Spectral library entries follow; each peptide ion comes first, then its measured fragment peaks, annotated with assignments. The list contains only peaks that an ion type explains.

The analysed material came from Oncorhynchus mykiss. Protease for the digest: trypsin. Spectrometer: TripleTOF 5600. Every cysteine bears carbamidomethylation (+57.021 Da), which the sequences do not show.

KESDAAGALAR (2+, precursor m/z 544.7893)
<peaks>
240.132 <58> <b2-H2O>
241.115 <29> <b2-NH3>
246.158 <15> <y2>
258.144 <56> <b2>
332.106 <19> <internal ESD>
443.180 <24> <b4-NH3>
460.198 <34> <b4>
487.302 <102> <y5>
536.283 <35> <precursor-NH3++>
558.333 <114> <y6>
602.278 <24> <b6>
629.374 <168> <y7>
744.396 <97> <y8>
813.420 <36> <y9-H2O>
831.427 <379> <y9>
942.453 <39> <y10-H2O>
960.470 <314> <y10>
1088.571 <999> <precursor>
</peaks>
Match confidence: high

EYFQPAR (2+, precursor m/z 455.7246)
<peaks>
236.135 <10> <y4++>
265.118 <265> <a2>
275.107 <44> <b2-H2O>
276.133 <175> <internal FQ>
293.112 <87> <b2>
301.161 <23> <y5-NH3++>
309.670 <20> <y5++>
326.179 <44> <y3-NH3>
343.209 <999> <y3>
422.168 <161> <b3-H2O>
453.255 <51> <y4-H2O>
471.270 <272> <y4>
550.228 <57> <b4-H2O>
601.304 <61> <y5-NH3>
618.334 <798> <y5>
781.394 <48> <y6>
</peaks>
Match confidence: high

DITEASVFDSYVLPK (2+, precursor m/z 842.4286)
<peaks>
201.125 <999> <a2>
203.104 <130> <internal TE-CO>
226.155 <140> <y2-H2O>
229.119 <347> <b2>
231.099 <363> <internal TE>
244.166 <625> <y2>
251.102 <88> <internal SY>
312.158 <346> <b3-H2O>
330.172 <211> <b3>
357.251 <309> <y3>
441.196 <272> <b4-H2O>
456.313 <88> <y4>
459.213 <135> <b4>
512.235 <88> <b5-H2O>
530.246 <115> <b5>
599.260 <203> <b6-H2O>
617.287 <100> <b6>
698.346 <106> <b7-H2O>
706.407 <167> <y6>
821.433 <214> <y7>
968.515 <734> <y8>
1067.584 <298> <y9>
1154.617 <648> <y10>
1225.638 <256> <y11>
1354.714 <152> <y12>
1455.723 <135> <y13>
</peaks>
Match confidence: high